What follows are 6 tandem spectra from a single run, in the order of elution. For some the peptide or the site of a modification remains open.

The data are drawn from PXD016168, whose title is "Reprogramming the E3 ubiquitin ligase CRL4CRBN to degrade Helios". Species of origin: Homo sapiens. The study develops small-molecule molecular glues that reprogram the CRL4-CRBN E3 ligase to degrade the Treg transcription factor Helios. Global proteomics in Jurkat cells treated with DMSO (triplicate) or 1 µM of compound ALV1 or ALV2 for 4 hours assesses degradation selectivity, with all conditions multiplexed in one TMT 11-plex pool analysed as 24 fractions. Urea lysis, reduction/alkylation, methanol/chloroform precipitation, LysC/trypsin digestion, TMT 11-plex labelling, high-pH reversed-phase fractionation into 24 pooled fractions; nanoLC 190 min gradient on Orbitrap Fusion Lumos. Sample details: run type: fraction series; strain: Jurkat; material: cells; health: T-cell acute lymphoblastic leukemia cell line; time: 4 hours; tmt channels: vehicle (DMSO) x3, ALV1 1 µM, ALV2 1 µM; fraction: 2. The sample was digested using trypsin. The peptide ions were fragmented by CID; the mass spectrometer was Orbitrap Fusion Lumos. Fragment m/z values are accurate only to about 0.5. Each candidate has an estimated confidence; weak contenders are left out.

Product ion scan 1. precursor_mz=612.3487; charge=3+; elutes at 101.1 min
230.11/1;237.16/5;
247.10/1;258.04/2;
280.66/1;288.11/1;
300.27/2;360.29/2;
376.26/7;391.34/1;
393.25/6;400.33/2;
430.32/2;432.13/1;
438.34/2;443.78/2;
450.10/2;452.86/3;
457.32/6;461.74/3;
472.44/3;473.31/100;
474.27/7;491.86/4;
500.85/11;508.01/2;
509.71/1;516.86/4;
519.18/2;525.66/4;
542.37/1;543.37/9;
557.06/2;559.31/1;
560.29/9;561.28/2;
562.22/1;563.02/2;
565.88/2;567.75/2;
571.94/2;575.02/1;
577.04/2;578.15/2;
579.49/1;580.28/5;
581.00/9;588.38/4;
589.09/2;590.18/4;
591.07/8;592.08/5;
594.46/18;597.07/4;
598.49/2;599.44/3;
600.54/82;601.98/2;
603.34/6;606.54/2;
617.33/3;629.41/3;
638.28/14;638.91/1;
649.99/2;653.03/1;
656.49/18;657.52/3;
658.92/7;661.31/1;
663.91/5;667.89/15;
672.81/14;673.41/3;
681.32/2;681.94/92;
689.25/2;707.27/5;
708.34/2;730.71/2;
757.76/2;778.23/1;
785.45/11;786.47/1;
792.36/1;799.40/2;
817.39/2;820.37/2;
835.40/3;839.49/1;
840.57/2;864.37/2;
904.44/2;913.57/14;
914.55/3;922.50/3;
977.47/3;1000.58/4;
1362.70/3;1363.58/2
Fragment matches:
m/z 376.26: y1 +K[TMT6plex]
m/z 473.31: y2 +P
m/z 237.16: y2++
m/z 560.29: y3 +S
m/z 617.33: y4 +G
m/z 835.40: y5 +W[Dioxidation]
m/z 922.50: y6 +S
m/z 461.74: y6++
m/z 525.66: y7++ +Q
m/z 430.32: b2 +[TMT6plex]-TV
m/z 543.37: b3 +I
m/z 656.49: b4 +I
m/z 785.45: b5 +E
m/z 913.57: b6 +Q
m/z 457.32: b6++
m/z 1000.58: b7 +S
m/z 500.85: b7++
m/z 1362.70: b10 +W[Dioxidation]GS
m/z 681.94: b10++
m/z 599.44: y4-H2O
m/z 817.39: y5-H2O
m/z 904.44: y6-H2O
m/z 491.86: b7-H2O++
m/z 629.41: b9-H2O++
m/z 672.81: b10-H2O++
m/z 474.27: y2 isotope
m/z 561.28: y3 isotope
m/z 657.52: b4 isotope
m/z 786.47: b5 isotope
m/z 914.55: b6 isotope
m/z 1363.58: b10 isotope
Proposed peptide: [TMT6plex]-TVIIEQSW[Dioxidation]GSPK[TMT6plex] - fairly confident

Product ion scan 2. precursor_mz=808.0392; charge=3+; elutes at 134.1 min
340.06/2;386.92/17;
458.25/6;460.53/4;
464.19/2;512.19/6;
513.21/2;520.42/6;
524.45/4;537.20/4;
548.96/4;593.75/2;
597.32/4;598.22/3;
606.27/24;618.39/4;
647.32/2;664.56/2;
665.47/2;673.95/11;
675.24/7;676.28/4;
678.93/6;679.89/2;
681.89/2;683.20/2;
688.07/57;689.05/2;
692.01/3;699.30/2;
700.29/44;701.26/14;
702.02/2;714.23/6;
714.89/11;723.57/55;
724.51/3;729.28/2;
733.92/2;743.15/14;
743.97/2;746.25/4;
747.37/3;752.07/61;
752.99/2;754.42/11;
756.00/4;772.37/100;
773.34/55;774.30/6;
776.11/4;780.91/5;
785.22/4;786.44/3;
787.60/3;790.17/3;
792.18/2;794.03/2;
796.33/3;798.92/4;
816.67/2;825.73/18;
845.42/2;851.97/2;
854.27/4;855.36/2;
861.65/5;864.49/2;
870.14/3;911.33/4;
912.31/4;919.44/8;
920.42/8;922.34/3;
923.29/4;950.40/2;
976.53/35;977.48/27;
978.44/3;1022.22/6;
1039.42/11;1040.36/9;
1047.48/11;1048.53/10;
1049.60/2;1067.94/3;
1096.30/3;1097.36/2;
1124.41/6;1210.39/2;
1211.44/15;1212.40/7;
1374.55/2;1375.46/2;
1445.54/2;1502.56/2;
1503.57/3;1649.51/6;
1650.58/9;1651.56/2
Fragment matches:
m/z 458.25: y4
m/z 618.39: y5 +C[Carbamidomethyl]
m/z 675.24: y6 +G
m/z 772.37: y7 +P
m/z 386.92: y7++
m/z 919.44: y8 +F
m/z 976.53: y9 +G
m/z 1047.48: y10 +A
m/z 524.45: y10++
m/z 692.01: y13++ +GDY
m/z 756.00: y14++ +Q
m/z 537.20: b2 +[TMT6plex]-C[Carbamidomethyl]M[Oxidation]
m/z 700.29: b3 +Y
m/z 854.27: b5 +PG
m/z 911.33: b6 +G
m/z 1039.42: b7 +Q
m/z 1211.44: b9 +GD
m/z 1374.55: b10 +Y
m/z 688.07: b10++
m/z 1445.54: b11 +A
m/z 723.57: b11++
m/z 1502.56: b12 +G
m/z 752.07: b12++
m/z 825.73: b13++ +F
m/z 754.42: y7-H2O
m/z 714.23: b11-H2O++
m/z 606.27: y11++ or b9++
m/z 743.15: b12-H2O++ or b12-NH3++
m/z 676.28: y6 isotope
m/z 701.26: b3 isotope
m/z 773.34: y7 isotope
m/z 855.36: b5 isotope
m/z 977.48: y9 isotope
m/z 1040.36: b7 isotope
m/z 1212.40: b9 isotope
m/z 1375.46: b10 isotope
Proposed peptide: [TMT6plex]-C[Carbamidomethyl]M[Oxidation]YPGGQGDYAGFPGC[Carbamidomethyl]GLLR picked at isotope +1 - confident

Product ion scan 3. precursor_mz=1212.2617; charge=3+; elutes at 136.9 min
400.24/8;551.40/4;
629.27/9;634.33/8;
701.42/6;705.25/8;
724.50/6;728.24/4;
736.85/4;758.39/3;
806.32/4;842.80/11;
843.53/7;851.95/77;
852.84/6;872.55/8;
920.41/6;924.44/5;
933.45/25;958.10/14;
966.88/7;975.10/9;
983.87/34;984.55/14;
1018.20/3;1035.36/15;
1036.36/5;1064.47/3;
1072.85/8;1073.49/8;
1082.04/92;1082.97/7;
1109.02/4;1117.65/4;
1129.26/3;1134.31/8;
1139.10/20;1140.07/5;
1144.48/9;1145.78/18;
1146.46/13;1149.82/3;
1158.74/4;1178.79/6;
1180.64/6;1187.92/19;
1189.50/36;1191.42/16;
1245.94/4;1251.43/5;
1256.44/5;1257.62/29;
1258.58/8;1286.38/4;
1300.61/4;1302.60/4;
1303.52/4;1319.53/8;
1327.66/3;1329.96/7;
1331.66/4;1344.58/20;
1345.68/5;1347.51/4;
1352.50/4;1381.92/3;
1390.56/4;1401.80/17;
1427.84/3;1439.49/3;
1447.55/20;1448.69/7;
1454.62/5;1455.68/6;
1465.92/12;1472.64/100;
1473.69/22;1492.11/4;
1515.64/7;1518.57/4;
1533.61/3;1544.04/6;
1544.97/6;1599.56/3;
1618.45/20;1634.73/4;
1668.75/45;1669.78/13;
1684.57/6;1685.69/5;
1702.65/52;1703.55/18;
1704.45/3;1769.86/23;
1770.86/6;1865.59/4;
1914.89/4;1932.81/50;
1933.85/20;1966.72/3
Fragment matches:
m/z 634.33: y6
m/z 705.25: y7 +A
m/z 806.32: y8 +T
m/z 920.41: y9 +N
m/z 1035.36: y10 +N[Deamidated]
m/z 1134.31: y11 +V
m/z 1191.42: y12 +G
m/z 1319.53: y13 +Q
m/z 1390.56: y14 +A
m/z 1447.55: y15 +G
m/z 1518.57: y16 +A
m/z 1702.65: y18 +PS
m/z 851.95: y18++
m/z 1865.59: y19 +Y
m/z 933.45: y19++
m/z 1966.72: y20 +T
m/z 983.87: y20++
m/z 1082.04: y22++ +PV
m/z 1117.65: y23++ +A
m/z 1145.78: y24++ +G
m/z 1189.50: y25++ +S
m/z 1245.94: y26++ +I
m/z 1331.66: y28++ +GN
m/z 1618.45: y34++
m/z 400.24: b2 +[TMT6plex]-GI
m/z 758.39: b6
m/z 1144.48: b10
m/z 1257.62: b11 +I
m/z 629.27: b11++
m/z 1344.58: b12 +S
m/z 1472.64: b14 +GA
m/z 1668.75: b16 +PV
m/z 1769.86: b17 +T
m/z 1932.81: b18 +Y
m/z 966.88: b18++
m/z 1300.61: b26++
m/z 1465.92: b29++ +N[Deamidated]NT
m/z 842.80: y18-H2O++
m/z 1072.85: y22-H2O++
m/z 1327.66: b12-NH3
m/z 1454.62: b14-H2O
m/z 1455.68: b14-NH3
m/z 1914.89: b18-H2O
m/z 958.10: b18-H2O++
m/z 1492.11: b30-H2O++
m/z 1036.36: y10 isotope
m/z 1258.58: b11 isotope
m/z 1345.68: b12 isotope
m/z 1448.69: y15 isotope
m/z 1473.69: b14 isotope
m/z 1669.78: b16 isotope
m/z 1703.55: y18 isotope
m/z 1770.86: b17 isotope
m/z 1933.85: b18 isotope
Proposed peptide: [TMT6plex]-GIPGFGNTGNISGAPVTYPSAGAQGVN[Deamidated]NTASGNNSR - fairly confident; else [TMT6plex]-GIPGFGNTGNISGAPVTYPSAGAQGVNN[Deamidated]TASGNNSR - doubtful
Same sequence; the site is what is uncertain.

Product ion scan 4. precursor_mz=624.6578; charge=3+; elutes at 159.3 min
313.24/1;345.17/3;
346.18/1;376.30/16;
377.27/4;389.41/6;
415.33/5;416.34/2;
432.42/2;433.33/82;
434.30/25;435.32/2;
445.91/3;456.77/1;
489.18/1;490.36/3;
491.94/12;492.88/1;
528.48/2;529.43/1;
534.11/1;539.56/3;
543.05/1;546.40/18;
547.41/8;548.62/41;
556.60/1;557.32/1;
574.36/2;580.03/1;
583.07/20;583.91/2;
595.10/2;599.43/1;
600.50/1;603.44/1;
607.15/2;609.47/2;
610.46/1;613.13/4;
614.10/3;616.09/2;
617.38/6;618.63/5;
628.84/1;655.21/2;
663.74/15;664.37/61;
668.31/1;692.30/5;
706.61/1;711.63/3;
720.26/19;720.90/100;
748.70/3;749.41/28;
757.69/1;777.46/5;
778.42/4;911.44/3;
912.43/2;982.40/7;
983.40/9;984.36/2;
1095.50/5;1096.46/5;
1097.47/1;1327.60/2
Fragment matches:
m/z 376.30: y1 +K[TMT6plex]
m/z 433.33: y2 +G
m/z 546.40: y3 +L
m/z 617.38: y4 +A
m/z 777.46: y5 +C[Carbamidomethyl]
m/z 389.41: y5++
m/z 445.91: y6++ +L
m/z 377.27: b1 +[TMT6plex]-F
m/z 911.44: b6
m/z 982.40: b7 +A
m/z 491.94: b7++
m/z 1095.50: b8 +L
m/z 548.62: b8++
m/z 663.74: b10++ +C[Carbamidomethyl]A
m/z 720.26: b11++ +L
m/z 415.33: y2-H2O
m/z 528.48: y3-H2O
m/z 416.34: y2-H2O isotope
m/z 434.30: y2 isotope
m/z 547.41: y3 isotope
m/z 912.43: b6 isotope
Proposed peptide: [TMT6plex]-FC[Carbamidomethyl]MN[Deamidated]GAALC[Carbamidomethyl]ALGK[TMT6plex] - fairly confident

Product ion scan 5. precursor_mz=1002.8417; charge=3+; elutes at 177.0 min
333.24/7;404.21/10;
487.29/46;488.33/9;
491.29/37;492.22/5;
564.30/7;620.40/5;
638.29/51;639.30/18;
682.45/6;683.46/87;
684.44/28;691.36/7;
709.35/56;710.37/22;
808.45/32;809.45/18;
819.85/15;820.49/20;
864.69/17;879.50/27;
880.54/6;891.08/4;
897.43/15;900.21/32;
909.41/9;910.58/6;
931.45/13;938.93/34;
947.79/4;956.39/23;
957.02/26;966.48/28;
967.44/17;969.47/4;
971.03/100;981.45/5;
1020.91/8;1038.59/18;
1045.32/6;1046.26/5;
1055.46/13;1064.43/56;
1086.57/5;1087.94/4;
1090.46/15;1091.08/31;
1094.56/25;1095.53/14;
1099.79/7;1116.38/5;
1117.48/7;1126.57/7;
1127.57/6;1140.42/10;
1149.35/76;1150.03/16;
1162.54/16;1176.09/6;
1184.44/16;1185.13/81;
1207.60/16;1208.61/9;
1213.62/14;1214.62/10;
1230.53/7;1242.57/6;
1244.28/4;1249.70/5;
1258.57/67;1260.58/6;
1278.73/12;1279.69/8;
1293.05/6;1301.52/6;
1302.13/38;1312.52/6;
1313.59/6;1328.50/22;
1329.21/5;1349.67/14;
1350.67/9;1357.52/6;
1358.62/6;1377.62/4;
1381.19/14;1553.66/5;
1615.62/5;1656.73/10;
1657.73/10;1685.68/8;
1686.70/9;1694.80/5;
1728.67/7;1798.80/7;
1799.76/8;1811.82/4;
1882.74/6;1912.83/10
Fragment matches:
m/z 333.24: y3 +SAR
m/z 404.21: y4 +A
m/z 491.29: y5 +S
m/z 638.29: y6 +F
m/z 709.35: y7 +A
m/z 808.45: y8 +V
m/z 879.50: y9 +A
m/z 966.48: y10 +S
m/z 1095.53: y11 +Q[Deamidated]
m/z 1208.61: y12 +L
m/z 1279.69: y13 +A
m/z 897.43: y18++
m/z 1162.54: y23++
m/z 1260.58: y25++ +PV
m/z 487.29: b3 +[TMT6plex]-GTV
m/z 683.46: b5 +PV
m/z 909.41: b7 +PE
m/z 1126.57: b9 +GC[Carbamidomethyl]
m/z 1213.62: b10 +S
m/z 1656.73: b14
m/z 864.69: b15++ +A
m/z 1798.80: b16 +A
m/z 900.21: b16++
m/z 956.39: b17++ +L
m/z 1064.43: b19++ +Q[Deamidated]S
m/z 1149.35: b21++ +AV
m/z 1185.13: b22++ +A
m/z 1258.57: b23++ +F
m/z 1302.13: b24++ +S
m/z 1381.19: b26++ +AS
m/z 620.40: y6-H2O
m/z 691.36: y7-H2O
m/z 819.85: b14-H2O++
m/z 891.08: b16-H2O++
m/z 1055.46: b19-H2O++
m/z 1091.08: b20-H2O++
m/z 1176.09: b22-H2O++
m/z 1249.70: b23-H2O++
m/z 1020.91: y20++ or b18++
m/z 488.33: b3 isotope
m/z 492.22: y5 isotope
m/z 639.30: y6 isotope
m/z 684.44: b5 isotope
m/z 710.37: y7 isotope
m/z 809.45: y8 isotope
m/z 880.54: y9 isotope
m/z 910.58: b7 isotope
m/z 967.44: y10 isotope
m/z 1127.57: b9 isotope
m/z 1214.62: b10 isotope
m/z 1657.73: b14 isotope
m/z 1799.76: b16 isotope
Proposed peptide: [TMT6plex]-GTVPVPEGC[Carbamidomethyl]SPC[Carbamidomethyl]SVAALQ[Deamidated]SAVAFSASAR - tentative; else [TMT6plex]-GTVPVPEGC[Carbamidomethyl]SPC[Carbamidomethyl]SVAALQSAVAFSASAR picked at isotope +1 - doubtful
The 1 Da shift has two readings: isotope or deamidation.

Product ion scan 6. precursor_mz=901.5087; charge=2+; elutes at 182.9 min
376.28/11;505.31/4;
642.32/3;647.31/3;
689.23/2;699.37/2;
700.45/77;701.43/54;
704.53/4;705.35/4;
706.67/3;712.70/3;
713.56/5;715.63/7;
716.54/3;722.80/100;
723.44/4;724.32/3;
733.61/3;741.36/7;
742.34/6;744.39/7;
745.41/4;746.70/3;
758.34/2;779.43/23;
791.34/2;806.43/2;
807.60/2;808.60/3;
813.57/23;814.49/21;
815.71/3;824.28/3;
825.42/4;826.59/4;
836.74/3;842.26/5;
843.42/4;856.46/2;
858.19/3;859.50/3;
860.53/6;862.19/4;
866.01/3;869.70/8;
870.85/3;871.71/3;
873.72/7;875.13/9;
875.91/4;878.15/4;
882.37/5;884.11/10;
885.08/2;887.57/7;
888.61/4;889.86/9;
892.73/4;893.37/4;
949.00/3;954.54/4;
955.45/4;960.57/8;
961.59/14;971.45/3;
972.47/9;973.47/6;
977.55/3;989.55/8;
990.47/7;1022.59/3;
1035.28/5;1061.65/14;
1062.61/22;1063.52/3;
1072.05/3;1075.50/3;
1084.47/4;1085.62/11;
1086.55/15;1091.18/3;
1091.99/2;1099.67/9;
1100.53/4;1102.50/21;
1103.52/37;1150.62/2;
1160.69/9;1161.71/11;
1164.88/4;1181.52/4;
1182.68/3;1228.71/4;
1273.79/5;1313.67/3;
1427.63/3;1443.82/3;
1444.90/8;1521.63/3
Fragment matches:
m/z 376.28: y1 +K[TMT6plex]
m/z 700.45: y4 +PLN
m/z 813.57: y5 +L
m/z 960.57: y6 +F
m/z 1061.65: y7 +T
m/z 1160.69: y8 +V
m/z 1443.82: y11 +PGE
m/z 722.80: y11++
m/z 779.43: y12++ +L
m/z 642.32: b6
m/z 741.36: b7 +V
m/z 989.55: b9 +TF
m/z 1102.50: b10 +L
m/z 723.44: b7-H2O
m/z 825.42: b8-NH3
m/z 971.45: b9-H2O
m/z 972.47: b9-NH3
m/z 1084.47: b10-H2O
m/z 1085.62: b10-NH3
m/z 1181.52: b11-H2O
m/z 973.47: b9-NH3 isotope
Proposed peptide: MNLPGEVTFLPLNK[TMT6plex] - confident